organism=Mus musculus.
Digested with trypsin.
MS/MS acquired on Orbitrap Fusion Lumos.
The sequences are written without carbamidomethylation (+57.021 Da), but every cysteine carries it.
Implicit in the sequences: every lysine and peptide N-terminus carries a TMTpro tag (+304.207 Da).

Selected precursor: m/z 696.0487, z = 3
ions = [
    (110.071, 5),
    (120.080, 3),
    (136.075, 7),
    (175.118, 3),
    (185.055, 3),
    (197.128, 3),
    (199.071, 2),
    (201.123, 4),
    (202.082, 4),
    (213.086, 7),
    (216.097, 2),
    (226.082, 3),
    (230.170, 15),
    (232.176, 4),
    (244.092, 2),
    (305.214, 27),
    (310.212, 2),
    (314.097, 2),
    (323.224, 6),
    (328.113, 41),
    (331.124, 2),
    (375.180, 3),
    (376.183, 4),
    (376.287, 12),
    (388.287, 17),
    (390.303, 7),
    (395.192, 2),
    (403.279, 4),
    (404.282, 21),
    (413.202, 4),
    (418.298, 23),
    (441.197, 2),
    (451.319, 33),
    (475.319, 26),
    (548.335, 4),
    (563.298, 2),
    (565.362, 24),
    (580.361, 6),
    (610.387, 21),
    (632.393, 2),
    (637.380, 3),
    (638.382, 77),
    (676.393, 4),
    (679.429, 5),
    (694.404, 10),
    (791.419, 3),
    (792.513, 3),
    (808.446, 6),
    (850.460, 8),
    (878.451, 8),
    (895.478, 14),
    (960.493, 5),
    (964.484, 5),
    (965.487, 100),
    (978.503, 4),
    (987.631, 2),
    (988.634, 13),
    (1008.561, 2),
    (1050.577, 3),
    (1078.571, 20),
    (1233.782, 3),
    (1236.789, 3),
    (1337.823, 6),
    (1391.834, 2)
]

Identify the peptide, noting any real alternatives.
IGYPDDIISNENK
Confidence: 99%

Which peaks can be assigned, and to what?
451.319 (y(1)), 565.362 (y(2)), 694.404 (y(3)), 808.446 (y(4)), 895.478 (y(5)), 1008.561 (y(6)), 418.298 (b(1)), 475.319 (b(2)), 638.382 (b(3)), 850.460 (b(5)), 965.487 (b(6)), 1078.571 (b(7)), 548.335 (y(2)-NH3), 676.393 (y(3)-H2O), 791.419 (y(4)-NH3), 878.451 (y(5)-NH3), 390.303 (a(1)), 610.387 (a(3)), 1050.577 (a(7)), 201.123 (int IS), 202.082 (int SN), 213.086 (int PD), 216.097 (int NE-CO), 226.082 (int NE-H2O), 244.092 (int NE), 328.113 (int PDD), 331.124 (int SNE), 441.197 (int PDDI), 136.075 (Imm-Y), 305.214 (tag ion)

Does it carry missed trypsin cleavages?
No site was missed.

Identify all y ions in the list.
y1, y2, y3, y4, y5 and y6.

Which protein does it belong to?
Neprilysin (Mme, Q61391), residues 480 to 492.

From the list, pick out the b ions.
b1, b2, b3, b5, b6 and b7.